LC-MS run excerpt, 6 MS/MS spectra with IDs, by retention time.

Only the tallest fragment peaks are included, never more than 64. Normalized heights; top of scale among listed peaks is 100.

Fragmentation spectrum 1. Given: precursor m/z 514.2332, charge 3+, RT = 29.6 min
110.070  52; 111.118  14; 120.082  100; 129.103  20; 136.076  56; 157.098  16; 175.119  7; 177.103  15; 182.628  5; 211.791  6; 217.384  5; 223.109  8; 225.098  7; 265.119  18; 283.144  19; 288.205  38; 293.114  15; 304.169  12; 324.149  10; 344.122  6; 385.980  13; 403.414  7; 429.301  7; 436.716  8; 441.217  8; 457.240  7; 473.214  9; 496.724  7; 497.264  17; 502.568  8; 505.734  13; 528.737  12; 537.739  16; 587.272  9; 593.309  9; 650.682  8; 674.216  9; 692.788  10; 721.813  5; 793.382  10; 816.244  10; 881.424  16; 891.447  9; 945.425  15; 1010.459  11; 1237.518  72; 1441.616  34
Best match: VGFYESDVM[Oxidation]GRGHA
P(correct): 90%
Precursor error: +0.1 ppm
Explained intensity: 63%
Bond coverage: 6 of 13
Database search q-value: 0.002
Protein match: Alpha-2-macroglobulin (A2M, P01023)
Annotated peaks: 110.070 -> immonium H | 120.082 -> immonium F | 129.103 -> a(2) | 136.076 -> immonium Y | 157.098 -> b(2) | 265.119 -> YE-CO internal | 293.114 -> YE internal | 304.169 -> b(3) | 441.217 -> y(9)-CH4SO^2+ | 473.214 -> y(9)^2+ | 497.264 -> y(5) | 528.737 -> y(10)-H2O^2+ | 537.739 -> y(10)^2+ | 692.788 -> y(12)^2+ | 881.424 -> y(9)-CH4SO | 945.425 -> y(9) | 1237.518 -> y(11) | 1441.616 -> y(13)

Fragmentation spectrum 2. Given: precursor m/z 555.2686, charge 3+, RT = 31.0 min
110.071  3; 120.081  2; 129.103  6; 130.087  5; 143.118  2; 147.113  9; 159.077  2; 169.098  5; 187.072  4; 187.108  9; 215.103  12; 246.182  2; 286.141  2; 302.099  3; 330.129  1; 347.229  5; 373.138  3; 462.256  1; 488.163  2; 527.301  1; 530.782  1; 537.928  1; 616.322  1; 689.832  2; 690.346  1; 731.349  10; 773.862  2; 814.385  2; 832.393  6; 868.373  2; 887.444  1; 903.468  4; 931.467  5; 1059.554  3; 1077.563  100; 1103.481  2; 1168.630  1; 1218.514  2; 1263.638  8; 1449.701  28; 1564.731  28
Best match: VDADADPRQYADTVK
P(correct): 99%
Precursor error: -0.6 ppm
Explained intensity: 85%
Bond coverage: 9 of 14
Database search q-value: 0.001
Protein match: Monocyte differentiation antigen CD14 (CD14, P08571)
Annotated peaks: 129.103 -> y(1)-H2O | 130.087 -> y(1)-NH3 | 147.113 -> y(1) | 159.077 -> DA-CO internal | 187.072 -> DA internal | 187.108 -> a(2) | 215.103 -> b(2) | 246.182 -> y(2) | 286.141 -> b(3) | 302.099 -> DAD internal | 347.229 -> y(3) | 373.138 -> DADA internal | 462.256 -> y(4) | 530.782 -> y(9)-NH3^2+ | 616.322 -> PRQYA internal | 689.832 -> y(12)^2+ | 731.349 -> PRQYAD internal | 773.862 -> y(14)-H2O^2+ | 1059.554 -> y(9)-H2O | 1077.563 -> y(9) | 1263.638 -> y(11) | 1449.701 -> y(13) | 1564.731 -> y(14)

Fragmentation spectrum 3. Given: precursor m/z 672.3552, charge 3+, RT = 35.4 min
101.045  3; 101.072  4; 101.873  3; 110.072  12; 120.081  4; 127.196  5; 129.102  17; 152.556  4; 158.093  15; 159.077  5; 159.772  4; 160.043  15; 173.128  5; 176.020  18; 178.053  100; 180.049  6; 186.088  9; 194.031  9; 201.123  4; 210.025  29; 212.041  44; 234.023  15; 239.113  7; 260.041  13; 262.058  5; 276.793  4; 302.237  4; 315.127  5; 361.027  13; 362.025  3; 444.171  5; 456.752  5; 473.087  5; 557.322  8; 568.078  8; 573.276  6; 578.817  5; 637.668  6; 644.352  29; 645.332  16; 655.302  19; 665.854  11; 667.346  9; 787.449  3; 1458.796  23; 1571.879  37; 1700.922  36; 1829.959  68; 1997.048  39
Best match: NAEELKARISASAEELRQ
P(correct): 90%
Precursor error: -0.3 ppm
Explained intensity: 29%
Bond coverage: 5 of 17
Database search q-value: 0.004
Protein match: Apolipoprotein A-IV (APOA4, P06727)
Annotated peaks: 158.093 -> a(2) | 186.088 -> b(2) | 315.127 -> b(3) | 444.171 -> b(4) | 665.854 -> y(12)^2+ | 1458.796 -> y(13) | 1571.879 -> y(14) | 1700.922 -> y(15) | 1829.959 -> y(16)

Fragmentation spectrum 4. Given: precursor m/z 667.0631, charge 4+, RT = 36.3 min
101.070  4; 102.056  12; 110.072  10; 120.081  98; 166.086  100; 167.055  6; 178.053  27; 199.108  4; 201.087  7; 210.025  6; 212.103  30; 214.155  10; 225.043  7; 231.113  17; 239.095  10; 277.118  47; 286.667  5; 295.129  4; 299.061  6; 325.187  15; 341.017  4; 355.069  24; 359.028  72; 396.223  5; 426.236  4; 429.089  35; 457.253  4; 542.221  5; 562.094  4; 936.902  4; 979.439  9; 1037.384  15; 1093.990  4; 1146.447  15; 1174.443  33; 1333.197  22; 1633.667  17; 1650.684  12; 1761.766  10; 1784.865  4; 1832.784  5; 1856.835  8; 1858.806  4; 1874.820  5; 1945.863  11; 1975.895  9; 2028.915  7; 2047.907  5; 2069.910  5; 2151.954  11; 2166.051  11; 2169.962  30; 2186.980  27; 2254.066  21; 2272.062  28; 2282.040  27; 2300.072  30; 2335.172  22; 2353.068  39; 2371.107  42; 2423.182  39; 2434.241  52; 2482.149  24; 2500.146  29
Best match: TDTSHHDQDHPTFNKITPNLAEF
P(correct): 99%
Precursor error: +1.1 ppm
Explained intensity: 60%
Bond coverage: 11 of 22
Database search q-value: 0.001
Protein match: Alpha-1-antitrypsin (SERPINA1, P01009)
Annotated peaks: 101.070 -> immonium Q | 102.056 -> immonium E | 110.072 -> immonium H | 120.081 -> immonium F | 166.086 -> y(1) | 199.108 -> PT internal | 201.087 -> AE internal | 212.103 -> PN internal | 277.118 -> y(2)-H2O | 295.129 -> y(2) | 325.187 -> PNL internal | 396.223 -> PNLA internal | 426.236 -> ITPN internal | 542.221 -> b(5) | 979.439 -> b(17)-H2O^2+ | 1037.384 -> b(9) | 1093.990 -> b(19)^2+ | 1174.443 -> b(10) | 1633.667 -> b(14) | 1761.766 -> b(15) | 1856.835 -> b(16)-H2O | 1874.820 -> b(16) | 1975.895 -> b(17) | 2169.962 -> b(19)-NH3 | 2186.980 -> b(19) | 2272.062 -> a(20) | 2282.040 -> b(20)-H2O | 2300.072 -> b(20) | 2353.068 -> b(21)-H2O | 2371.107 -> b(21) | 2482.149 -> b(22)-H2O | 2500.146 -> b(22)

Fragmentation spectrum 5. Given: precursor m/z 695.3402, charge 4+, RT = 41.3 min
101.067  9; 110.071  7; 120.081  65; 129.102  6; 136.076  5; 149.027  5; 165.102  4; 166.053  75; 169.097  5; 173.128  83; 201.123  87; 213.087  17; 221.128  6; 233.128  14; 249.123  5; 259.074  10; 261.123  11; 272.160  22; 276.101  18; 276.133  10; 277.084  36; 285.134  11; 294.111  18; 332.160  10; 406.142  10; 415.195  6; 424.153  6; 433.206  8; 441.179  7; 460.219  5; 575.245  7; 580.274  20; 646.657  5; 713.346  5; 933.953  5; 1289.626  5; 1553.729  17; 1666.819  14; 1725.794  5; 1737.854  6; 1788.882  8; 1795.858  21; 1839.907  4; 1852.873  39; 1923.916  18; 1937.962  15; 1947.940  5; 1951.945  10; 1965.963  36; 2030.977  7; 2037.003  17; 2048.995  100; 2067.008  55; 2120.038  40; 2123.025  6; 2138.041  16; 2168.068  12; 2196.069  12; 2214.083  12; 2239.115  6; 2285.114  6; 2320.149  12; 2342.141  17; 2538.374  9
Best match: SLAPYAQDTQEKLNHQLEGLTFQM[Oxidation]
P(correct): 90%
Precursor error: -0.5 ppm
Explained intensity: 60%
Bond coverage: 7 of 23
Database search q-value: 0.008
Protein match: Apolipoprotein A-IV (APOA4, P06727)
Annotated peaks: 110.071 -> immonium H | 120.081 -> immonium F | 136.076 -> immonium Y | 166.053 -> y(1) | 169.097 -> AP internal | 173.128 -> a(2) | 201.123 -> b(2) | 221.128 -> TF-CO internal | 233.128 -> PY-CO internal | 249.123 -> TF internal | 261.123 -> PY internal | 272.160 -> b(3) | 276.101 -> y(2)-H2O | 276.133 -> FQ internal | 277.084 -> y(2)-NH3 | 294.111 -> y(2) | 332.160 -> APY internal | 424.153 -> y(3)-NH3 | 441.179 -> y(3) | 460.219 -> PYAQ internal | 575.245 -> PYAQD internal | 646.657 -> b(17)^3+ | 1937.962 -> b(17) | 2048.995 -> b(18)-H2O | 2067.008 -> b(18) | 2320.149 -> b(21)-H2O

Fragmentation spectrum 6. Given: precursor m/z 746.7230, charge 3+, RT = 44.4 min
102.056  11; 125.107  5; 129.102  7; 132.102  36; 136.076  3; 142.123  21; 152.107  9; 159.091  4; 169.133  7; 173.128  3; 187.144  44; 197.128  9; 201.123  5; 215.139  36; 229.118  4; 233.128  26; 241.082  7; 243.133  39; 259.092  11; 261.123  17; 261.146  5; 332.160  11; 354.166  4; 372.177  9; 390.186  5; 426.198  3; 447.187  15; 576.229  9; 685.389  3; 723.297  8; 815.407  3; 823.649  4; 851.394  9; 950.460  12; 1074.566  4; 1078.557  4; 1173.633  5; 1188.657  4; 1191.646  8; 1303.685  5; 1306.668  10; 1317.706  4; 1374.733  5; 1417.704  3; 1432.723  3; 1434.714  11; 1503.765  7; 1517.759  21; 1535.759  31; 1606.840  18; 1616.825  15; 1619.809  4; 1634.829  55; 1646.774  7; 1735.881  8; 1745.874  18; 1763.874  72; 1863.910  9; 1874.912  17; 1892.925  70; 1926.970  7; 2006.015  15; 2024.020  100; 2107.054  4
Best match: LTPYADEFKVKIDQTVEEL
P(correct): 90%
Precursor error: +0.2 ppm
Explained intensity: 48%
Bond coverage: 7 of 18
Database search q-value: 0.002
Protein match: Apolipoprotein A-IV (APOA4, P06727)
Annotated peaks: 102.056 -> immonium E | 132.102 -> y(1) | 136.076 -> immonium Y | 173.128 -> TV-CO internal | 187.144 -> a(2) | 197.128 -> b(2)-H2O | 201.123 -> TV internal | 215.139 -> b(2) | 229.118 -> ID internal | 233.128 -> PY-CO internal | 241.082 -> EE-H2O internal | 243.133 -> y(2)-H2O | 259.092 -> EE internal | 261.123 -> PY internal | 261.146 -> y(2) | 332.160 -> PYA internal | 372.177 -> y(3)-H2O | 390.186 -> y(3) | 447.187 -> PYAD internal | 576.229 -> PYADE internal | 723.297 -> PYADEF internal | 1074.566 -> y(9) | 1173.633 -> y(10) | 1503.765 -> b(13)-NH3 | 1926.970 -> y(16) | 2006.015 -> y(17)-H2O | 2024.020 -> y(17) | 2107.054 -> b(18)

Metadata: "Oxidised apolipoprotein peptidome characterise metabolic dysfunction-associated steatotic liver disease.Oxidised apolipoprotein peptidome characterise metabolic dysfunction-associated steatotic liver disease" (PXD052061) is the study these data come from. The sample material stems from Homo sapiens. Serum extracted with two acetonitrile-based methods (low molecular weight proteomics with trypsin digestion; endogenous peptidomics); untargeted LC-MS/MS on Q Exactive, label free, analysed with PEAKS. Was there a digestion step? No, the peptides were measured without protease treatment. These spectra were measured on Q Exactive.